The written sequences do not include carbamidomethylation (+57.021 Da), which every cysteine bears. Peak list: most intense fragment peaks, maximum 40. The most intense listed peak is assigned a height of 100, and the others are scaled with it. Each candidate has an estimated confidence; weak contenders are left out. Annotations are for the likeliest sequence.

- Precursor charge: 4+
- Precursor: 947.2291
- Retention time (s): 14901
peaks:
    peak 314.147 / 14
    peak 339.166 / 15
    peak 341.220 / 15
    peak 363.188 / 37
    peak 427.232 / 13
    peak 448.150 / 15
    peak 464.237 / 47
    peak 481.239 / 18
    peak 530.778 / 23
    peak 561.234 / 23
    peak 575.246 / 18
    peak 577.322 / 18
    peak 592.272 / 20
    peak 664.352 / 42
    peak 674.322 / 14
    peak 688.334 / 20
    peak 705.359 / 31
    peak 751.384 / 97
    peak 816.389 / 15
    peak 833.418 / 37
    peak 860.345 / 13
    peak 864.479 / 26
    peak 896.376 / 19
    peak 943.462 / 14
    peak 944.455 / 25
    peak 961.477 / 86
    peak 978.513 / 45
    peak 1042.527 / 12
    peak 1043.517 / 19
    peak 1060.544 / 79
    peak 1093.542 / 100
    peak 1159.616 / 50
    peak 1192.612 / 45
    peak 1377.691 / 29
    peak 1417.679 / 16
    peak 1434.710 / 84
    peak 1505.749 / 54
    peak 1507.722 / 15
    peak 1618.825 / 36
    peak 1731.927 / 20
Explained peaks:
363.19	y3
464.24	y4
577.32	y5
664.35	y6
751.38	y7
978.51	y9
1093.54	y10
1192.61	y11
1377.69	y13
1434.71	y14
1505.75	y15
1618.83	y16
1731.93	y17
592.27	b6
705.36	b7
833.42	b8
961.48	b9
1060.54	b10
1159.62	b11
1417.68	y14-NH3
575.25	b6-NH3
688.33	b7-NH3
816.39	b8-NH3
943.46	b9-H2O
944.46	b9-NH3
1042.53	b10-H2O
1043.52	b10-NH3
314.15	AGGQ internal
341.22	NII internal
448.15	SDMN internal
Peptide: VGASNYLQQVVSTFSDMNIILAGGQVDNLSSLTSEK
Match confidence: 99%
Monoisotopic mass: 3784.8829 Da
Bonds covered: 19 of 35
Source protein: F-box only protein 22 (FBXO22, Q8NEZ5)
Observed mass: 3784.887 Da
Order not shown by the fragments: V1-Y6, S12-I19, G24-Q25, N28-L29, S34-K36

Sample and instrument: Origin (species): Homo sapiens. Conditions of this sample: material: cell line; strain: OVCAR5. Protein digestion was performed with trypsin. Dissociation method: HCD.